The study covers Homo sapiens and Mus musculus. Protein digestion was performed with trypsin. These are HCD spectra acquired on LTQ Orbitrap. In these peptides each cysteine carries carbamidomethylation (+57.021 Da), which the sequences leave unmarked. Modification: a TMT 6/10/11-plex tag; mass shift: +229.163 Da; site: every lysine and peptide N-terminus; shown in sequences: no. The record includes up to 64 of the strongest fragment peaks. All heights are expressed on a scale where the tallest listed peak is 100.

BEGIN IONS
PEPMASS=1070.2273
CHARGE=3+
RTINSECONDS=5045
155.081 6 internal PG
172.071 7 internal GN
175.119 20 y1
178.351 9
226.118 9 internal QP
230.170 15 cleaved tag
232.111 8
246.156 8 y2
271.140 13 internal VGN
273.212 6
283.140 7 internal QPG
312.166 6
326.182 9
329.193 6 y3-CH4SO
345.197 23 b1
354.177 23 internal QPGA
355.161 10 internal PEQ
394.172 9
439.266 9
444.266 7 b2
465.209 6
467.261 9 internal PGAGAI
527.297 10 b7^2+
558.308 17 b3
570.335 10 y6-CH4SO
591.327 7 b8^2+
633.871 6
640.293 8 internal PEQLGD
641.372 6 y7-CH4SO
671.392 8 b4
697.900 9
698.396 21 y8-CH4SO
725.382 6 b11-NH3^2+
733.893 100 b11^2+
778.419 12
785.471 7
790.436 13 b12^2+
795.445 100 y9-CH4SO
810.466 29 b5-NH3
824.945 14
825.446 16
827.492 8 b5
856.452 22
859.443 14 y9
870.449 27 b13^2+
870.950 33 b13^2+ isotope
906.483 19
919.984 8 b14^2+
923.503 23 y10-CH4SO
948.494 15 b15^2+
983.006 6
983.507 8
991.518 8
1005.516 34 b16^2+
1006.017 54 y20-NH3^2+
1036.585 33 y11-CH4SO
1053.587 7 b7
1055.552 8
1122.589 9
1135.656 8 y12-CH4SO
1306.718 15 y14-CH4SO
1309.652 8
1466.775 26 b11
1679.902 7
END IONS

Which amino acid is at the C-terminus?
Arginine [R].

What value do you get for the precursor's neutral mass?
3207.660 Da, obtained as 3 × (m/z − 1.00728).

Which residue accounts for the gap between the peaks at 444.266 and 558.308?
gap=114.042; residue=asparagine (N); residue mass=114.043

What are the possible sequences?
DVNLRPEQLGDICVGNVLQPGAGAIM(ox)AR
Est. probability: 99%

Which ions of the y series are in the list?
y1, y2 and y9.

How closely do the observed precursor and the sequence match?
Error -2.9 ppm vs. calculated m/z 1070.2305.

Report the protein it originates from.
3-ketoacyl-CoA thiolase, peroxisomal (ACAA1, P09110, Homo sapiens), residues 75 to 102.